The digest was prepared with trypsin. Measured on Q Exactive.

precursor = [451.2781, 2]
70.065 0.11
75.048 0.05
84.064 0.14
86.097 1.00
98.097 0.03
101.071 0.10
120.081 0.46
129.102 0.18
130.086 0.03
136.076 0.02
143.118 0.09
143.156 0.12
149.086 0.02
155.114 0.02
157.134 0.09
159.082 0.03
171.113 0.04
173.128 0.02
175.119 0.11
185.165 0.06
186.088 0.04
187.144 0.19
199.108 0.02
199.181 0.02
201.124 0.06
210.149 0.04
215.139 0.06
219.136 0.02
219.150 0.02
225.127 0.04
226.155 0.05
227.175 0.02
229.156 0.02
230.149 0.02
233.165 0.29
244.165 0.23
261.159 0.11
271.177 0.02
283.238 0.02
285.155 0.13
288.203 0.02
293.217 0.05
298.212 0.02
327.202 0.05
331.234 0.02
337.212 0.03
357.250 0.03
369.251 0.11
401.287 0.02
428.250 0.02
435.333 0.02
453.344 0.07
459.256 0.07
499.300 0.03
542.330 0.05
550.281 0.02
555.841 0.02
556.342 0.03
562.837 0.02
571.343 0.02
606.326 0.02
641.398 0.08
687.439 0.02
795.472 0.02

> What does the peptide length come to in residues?
8 residues in total.

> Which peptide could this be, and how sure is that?
LFVGQLPK - fairly confident

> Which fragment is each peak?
{"imm(P)": 70.065, "imm(L/I)": 86.097, "imm(Q)": 101.071, "imm(F)": 120.081, "y1-H2O": 129.102, "y1-NH3": 130.086, "GQ internal": 186.088, "y2-H2O": 226.155, "a2": 233.165, "y2": 244.165, "b2": 261.159, "VGQ internal": 285.155, "y3": 357.250, "y5": 542.330, "y6": 641.398}

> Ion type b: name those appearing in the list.
b2.